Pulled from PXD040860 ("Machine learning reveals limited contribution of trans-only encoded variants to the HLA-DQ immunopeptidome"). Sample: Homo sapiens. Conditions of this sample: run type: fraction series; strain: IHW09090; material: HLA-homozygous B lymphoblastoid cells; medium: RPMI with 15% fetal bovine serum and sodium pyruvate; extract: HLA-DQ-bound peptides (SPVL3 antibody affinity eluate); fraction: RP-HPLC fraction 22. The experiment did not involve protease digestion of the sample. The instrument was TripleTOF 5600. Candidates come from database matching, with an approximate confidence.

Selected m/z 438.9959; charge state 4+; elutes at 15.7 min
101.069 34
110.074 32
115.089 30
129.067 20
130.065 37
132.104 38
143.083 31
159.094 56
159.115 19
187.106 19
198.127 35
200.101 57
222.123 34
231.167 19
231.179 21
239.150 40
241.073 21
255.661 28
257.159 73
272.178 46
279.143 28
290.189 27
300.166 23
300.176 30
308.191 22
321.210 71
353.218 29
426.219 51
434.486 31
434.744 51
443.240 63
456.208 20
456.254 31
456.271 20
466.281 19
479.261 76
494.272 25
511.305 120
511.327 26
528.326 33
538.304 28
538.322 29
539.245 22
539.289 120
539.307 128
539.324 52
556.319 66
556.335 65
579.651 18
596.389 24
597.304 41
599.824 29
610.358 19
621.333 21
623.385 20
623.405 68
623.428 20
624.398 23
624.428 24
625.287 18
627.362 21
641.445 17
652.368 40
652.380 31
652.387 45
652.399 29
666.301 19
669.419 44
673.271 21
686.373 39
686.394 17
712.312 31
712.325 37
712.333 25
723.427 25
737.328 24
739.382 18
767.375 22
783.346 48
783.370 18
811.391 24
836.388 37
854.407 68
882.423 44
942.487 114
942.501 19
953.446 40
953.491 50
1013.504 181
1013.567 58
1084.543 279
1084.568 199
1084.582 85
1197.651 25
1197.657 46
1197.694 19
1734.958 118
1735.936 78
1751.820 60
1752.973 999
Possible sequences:
1. QKWLLAAGAQKCHSVI [confident]
Formula: C79H129N23O20S
Calculated monoisotopic mass: 1751.9505 Da
Share of listed intensity explained: 45%
Backbone bonds with an ion: 10 of 15
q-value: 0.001
Taxon: Homo sapiens
Observed mass: 1751.954 Da
Fragment annotation: 101.069 [a1], 110.074 [immonium H], 132.104 [y1], 159.094 [immonium W], 222.123 [b3^2], 231.167 [y2], 239.150 [b2-H2O], 257.159 [b2], 426.219 [b3-NH3], 434.486 [precursor-H2O^4], 434.744 [precursor-NH3^4], 443.240 [b3], 479.261 [b13^3], 538.322 [b4-H2O], 539.289 [b4-NH3], 556.319 [b4], 652.380 [b5-NH3], 669.419 [b5], 686.373 [y6], 723.427 [b6-NH3], 942.487 [y9], 1013.504 [y10], 1084.568 [y11], 1197.651 [y12], 1752.973 [precursor]